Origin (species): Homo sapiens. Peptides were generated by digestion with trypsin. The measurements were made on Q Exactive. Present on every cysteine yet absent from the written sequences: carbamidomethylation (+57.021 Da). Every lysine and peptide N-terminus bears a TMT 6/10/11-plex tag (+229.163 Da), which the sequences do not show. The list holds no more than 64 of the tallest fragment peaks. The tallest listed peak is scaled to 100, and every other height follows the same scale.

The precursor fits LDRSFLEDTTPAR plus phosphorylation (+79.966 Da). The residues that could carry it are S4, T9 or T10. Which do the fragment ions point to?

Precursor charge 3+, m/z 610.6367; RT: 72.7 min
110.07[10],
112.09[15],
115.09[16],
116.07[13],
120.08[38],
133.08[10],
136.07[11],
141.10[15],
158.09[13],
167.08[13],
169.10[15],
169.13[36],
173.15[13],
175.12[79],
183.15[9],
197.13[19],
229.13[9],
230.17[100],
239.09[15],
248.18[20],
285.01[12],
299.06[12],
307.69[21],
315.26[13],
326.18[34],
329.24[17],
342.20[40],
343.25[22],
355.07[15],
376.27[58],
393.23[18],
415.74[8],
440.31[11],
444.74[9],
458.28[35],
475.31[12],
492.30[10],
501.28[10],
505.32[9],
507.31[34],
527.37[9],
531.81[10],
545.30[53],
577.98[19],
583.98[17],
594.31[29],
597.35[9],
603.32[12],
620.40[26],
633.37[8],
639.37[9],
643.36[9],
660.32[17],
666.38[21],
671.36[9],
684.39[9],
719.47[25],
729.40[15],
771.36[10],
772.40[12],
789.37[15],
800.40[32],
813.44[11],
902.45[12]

The modification resides on S4; written in full, LDRS(+79.97)FLEDTTPAR. Judged by y5 at 545.30, y6 at 660.32 and y7 at 789.37, the fit is to S4 and not to T9. ion(s): y5 at 545.30, y6 at 660.32 and y7 at 789.37 | fits: S4 | does not fit: T10.

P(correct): 0.99
Interpreted peaks: y1 175.12, y5 545.30, y6 660.32, y7 789.37, y8 902.45, b1 343.25, b2 458.28, b3++ 307.69, y1-NH3 158.09, y2-NH3 229.13, y3-NH3 326.18, y7-H2O 771.36, b3-NH3 597.35, b4-H3PO4++ 342.20, b5-H3PO4++ 415.74, b8-H3PO4++ 594.31, a1 315.26, prec-H3PO4+++ 577.98, imm. R-NH3 112.09, imm. F 120.08, whole tag 230.17